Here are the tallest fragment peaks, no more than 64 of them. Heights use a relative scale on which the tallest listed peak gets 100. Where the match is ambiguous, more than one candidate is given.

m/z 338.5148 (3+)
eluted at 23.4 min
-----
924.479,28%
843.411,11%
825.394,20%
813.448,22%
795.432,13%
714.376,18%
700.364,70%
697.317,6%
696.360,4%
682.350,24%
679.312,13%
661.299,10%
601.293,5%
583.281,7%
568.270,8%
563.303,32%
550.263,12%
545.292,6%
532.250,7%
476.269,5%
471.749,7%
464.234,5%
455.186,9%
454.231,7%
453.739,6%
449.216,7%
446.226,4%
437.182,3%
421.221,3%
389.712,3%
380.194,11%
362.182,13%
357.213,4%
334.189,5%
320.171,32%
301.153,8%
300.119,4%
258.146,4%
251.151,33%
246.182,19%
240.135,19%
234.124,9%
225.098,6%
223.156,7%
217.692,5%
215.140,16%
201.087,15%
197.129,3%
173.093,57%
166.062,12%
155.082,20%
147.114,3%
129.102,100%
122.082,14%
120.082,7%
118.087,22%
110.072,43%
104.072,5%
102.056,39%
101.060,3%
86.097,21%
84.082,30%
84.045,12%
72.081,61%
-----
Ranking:
* AELHSTEKV (almost certain, 99%)
Modifications: none
Calculated mass: 1012.5189 Da
Precursor mass error: +3.6 ppm
Explained intensity: 62%
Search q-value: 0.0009
From protein: RecQ-like DNA helicase BLM (BLM, P54132)
Residues: 278-286
Precursor neutral mass: 1012.523 Da
Residues whose order the peaks leave open: T6-E7
Fragment assignments: 72.081 imm. V; 84.045 imm. E-18; 84.082 imm. K-17; 86.097 imm. L/I; 102.056 imm. E; 110.072 imm. H; 118.087 y1; 173.093 a2; 201.087 b2; 223.156 internal-LH-28; 225.098 internal-HS; 234.124 y6(3+); 240.135 internal-EK-18; 246.182 y2; 251.151 internal-LH; 258.146 internal-EK; 357.213 y3-18; 362.182 internal-ELH-18; 380.194 internal-ELH; 446.226 internal-STEK; 455.186 internal-HSTE; 471.749 y8(2+); 476.269 y4; 545.292 y5-18; 563.303 y5; 682.350 y6-18; 700.364 y6; 795.432 y7-18; 813.448 y7; 924.479 y8-18

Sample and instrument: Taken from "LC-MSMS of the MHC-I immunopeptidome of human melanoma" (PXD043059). The specimen is from Homo sapiens. Experimental condition: extract: MHC class I immunoprecipitated peptides. Data were acquired on peptides that had not been treated with a protease. Instrument | orbitrap.